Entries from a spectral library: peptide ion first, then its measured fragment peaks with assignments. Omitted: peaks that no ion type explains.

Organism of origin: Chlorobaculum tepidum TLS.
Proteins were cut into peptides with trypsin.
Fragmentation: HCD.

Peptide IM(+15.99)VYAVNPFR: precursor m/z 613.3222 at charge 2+
965.520 | 100 "y8"
866.451 | 54 "y7"
261.126 | 34 "b2"
197.128 | 25 "b2-CH4SO"
703.391 | 25 "y6"
632.351 | 22 "y5"
581.322 | 14 "precursor-CH4SO²⁺"
360.198 | 11 "b3"
212.103 | 10 "internal-NP"
533.284 | 7 "y4"
184.110 | 7 "internal-NP-CO"
Match confidence: 99%

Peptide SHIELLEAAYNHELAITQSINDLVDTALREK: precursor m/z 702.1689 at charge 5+
225.098 | 100 "b2"
832.451 | 82 "y7"
846.422 | 68 "b15²⁺"
931.520 | 66 "y8"
717.424 | 63 "y6"
580.309 | 56 "b5"
754.361 | 47 "b13²⁺"
737.398 | 45 "y13²⁺"
338.182 | 41 "b3"
811.405 | 38 "b14²⁺ isotope"
467.224 | 38 "b4"
1273.671 | 32 "y11"
637.340 | 28 "y11²⁺"
822.436 | 27 "b7"
810.905 | 27 "b14²⁺"
693.391 | 24 "b6"
1044.604 | 24 "y9"
1159.631 | 24 "y10"
792.916 | 23 "y14-NH3²⁺"
851.950 | 23 "y15²⁺"
343.161 | 23 "internal-IND"
230.113 | 19 "internal-TQ"
230.077 | 17 "internal-ND"
616.376 | 15 "y5"
545.343 | 15 "y4"
792.424 | 14 "y14-H2O²⁺"
893.476 | 14 "b8"
430.192 | 14 "internal-SIND"
801.425 | 14 "y14²⁺"
964.507 | 13 "b9"
201.123 | 12 "internal-SI"
693.881 | 11 "y12²⁺"
1473.788 | 11 "y13"
814.444 | 10 "y7-H2O"
728.885 | 9 "y13-NH3²⁺"
690.343 | 9 "b12²⁺ isotope"
359.215 | 8 "y6²⁺"
1128.567 | 8 "b10 isotope"
1127.571 | 8 "b10"
522.807 | 7 "y9²⁺"
299.136 | 7 "internal-TQS-H2O"
689.839 | 7 "b12²⁺"
243.133 | 7 "internal-IE"
215.139 | 7 "internal-IT"
815.428 | 7 "y7-NH3"
675.383 | 6 "b6-H2O"
317.148 | 6 "internal-TQS"
1386.758 | 6 "y12"
466.266 | 6 "y8²⁺"
252.109 | 5 "internal-NH"
320.170 | 5 "b3-H2O"
197.103 | 5 "a2"
Match confidence: 99%

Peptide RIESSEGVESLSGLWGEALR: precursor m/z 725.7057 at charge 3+
988.518 | 100 "y9"
731.382 | 89 "y6"
759.363 | 74 "b7"
901.489 | 62 "y8"
545.304 | 58 "y5"
858.431 | 46 "b8"
987.474 | 40 "b9"
1056.495 | 39 "b10-H2O"
1074.507 | 28 "b10"
830.434 | 25 "a8"
1331.642 | 24 "b13"
844.465 | 22 "y7"
702.341 | 20 "b6"
359.240 | 19 "y3"
1188.629 | 16 "y11"
1317.676 | 15 "y12"
201.123 | 13 "internal-SL"
488.282 | 12 "y4"
1444.728 | 12 "b14"
199.071 | 11 "internal-ES-H2O"
201.087 | 10 "internal-EA"
399.234 | 10 "b3"
429.719 | 10 "b8²⁺"
288.203 | 9 "y2"
959.476 | 9 "a9"
258.108 | 7 "internal-GEA"
187.071 | 7 "internal-EG"
1417.743 | 7 "y13 isotope"
1046.506 | 6 "a10"
1187.595 | 6 "b11"
217.082 | 6 "internal-ES"
229.117 | 6 "internal-VE"
1416.735 | 6 "y13"
183.112 | 5 "internal-SL-H2O"
528.752 | 5 "b10-H2O²⁺"
373.151 | 5 "internal-WGE"
1313.639 | 5 "b13-H2O"
1101.601 | 5 "y10"
714.356 | 5 "y6-NH3"
243.134 | 5 "internal-IE"
486.267 | 5 "b4"
371.192 | 5 "internal-GEAL"
271.176 | 4 "y2-NH3"
537.756 | 4 "b10²⁺"
528.280 | 4 "y5-NH3"
185.128 | 4 "internal-AL"
Match confidence: 99%

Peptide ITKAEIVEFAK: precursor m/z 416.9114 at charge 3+
215.139 | 100 "b2"
906.495 | 69 "y8"
314.172 | 67 "internal-AEI"
218.150 | 57 "y2"
187.144 | 51 "a2"
494.262 | 47 "y4"
365.219 | 45 "y3"
201.123 | 44 "y2-NH3"
593.331 | 41 "y5"
543.315 | 37 "b5"
197.128 | 37 "b2-H2O"
476.252 | 36 "y4-H2O"
835.457 | 33 "y7"
329.185 | 26 "internal-KAE"
200.139 | 24 "y2-H2O"
706.414 | 24 "y6"
515.319 | 16 "a5"
183.112 | 11 "y3²⁺"
376.188 | 11 "internal-VEF"
442.269 | 11 "internal-KAEI"
Match confidence: 99%

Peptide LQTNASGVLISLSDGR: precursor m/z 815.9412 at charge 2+
1103.605 | 100 "y11"
1389.732 | 94 "y14"
232.140 | 70 "y2"
860.483 | 69 "y8"
1016.573 | 59 "y10"
634.316 | 56 "y6"
242.150 | 45 "b2"
1174.642 | 44 "y12"
1288.685 | 42 "y13"
747.400 | 40 "y7"
216.098 | 20 "internal-TN"
225.123 | 17 "b2-NH3"
959.552 | 16 "y9"
434.199 | 13 "y4"
287.135 | 12 "internal-TNA"
1372.707 | 10 "y14-NH3"
547.284 | 10 "y5"
343.198 | 8 "b3"
1371.714 | 7 "y14-H2O"
754.375 | 7 "b8-NH3"
230.114 | 7 "internal-QT"
212.103 | 7 "internal-QT-H2O"
528.279 | 7 "b5"
347.168 | 6 "y3"
1085.594 | 6 "y11-H2O"
415.194 | 5 "internal-QTNA"
417.173 | 5 "y4-NH3"
325.187 | 5 "b3-H2O"
617.292 | 5 "y6-NH3"
244.129 | 5 "internal-SGV"
1271.660 | 4 "y13-NH3"
440.215 | 4 "b4-NH3"
314.207 | 4 "internal-LIS"
201.123 | 4 "internal-IS"
1500.760 | 4 "y15-NH3"
530.258 | 4 "y5-NH3"
186.087 | 3 "internal-NA"
750.394 | 3 "y15-H2O²⁺"
326.172 | 3 "b3-NH3"
215.115 | 3 "y2-NH3"
1156.623 | 3 "y12-H2O"
296.196 | 3 "internal-LIS-H2O"
842.473 | 3 "y8-H2O"
330.141 | 3 "y3-NH3"
270.181 | 3 "internal-GVL"
616.305 | 3 "y6-H2O"
730.373 | 3 "y7-NH3"
843.456 | 3 "y8-NH3"
Match confidence: 99%

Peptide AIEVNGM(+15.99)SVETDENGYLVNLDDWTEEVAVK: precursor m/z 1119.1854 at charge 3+
1418.678 | 100 "y12"
1191.551 | 72 "y10"
314.171 | 68 "b3"
317.218 | 66 "y3"
185.128 | 63 "b2"
1076.527 | 41 "y9"
416.287 | 40 "y4"
775.418 | 39 "y7"
1517.744 | 36 "y13"
961.500 | 34 "y8"
1304.630 | 28 "y11"
545.328 | 26 "y5"
246.181 | 26 "y2"
200.139 | 24 "internal-NL-CO"
899.428 | 23 "b9-H2O"
674.371 | 22 "y6"
228.135 | 21 "internal-NL"
201.123 | 18 "internal-EV-CO"
214.119 | 18 "internal-VN"
300.155 | 17 "internal-EVA"
1046.482 | 17 "b10"
1262.551 | 16 "b12"
714.313 | 16 "b7-NH3"
229.118 | 15 "internal-EV"
346.125 | 15 "internal-ETD"
1630.828 | 15 "y14"
1174.523 | 13 "y10-NH3"
217.082 | 13 "internal-TD"
335.135 | 12 "internal-NGY"
527.281 | 12 "b5"
567.277 | 11 "b6-NH3"
328.114 | 11 "internal-ETD-H2O"
231.097 | 11 "internal-ET"
319.108 | 11 "internal-NGM(+15.99)"
Match confidence: 99%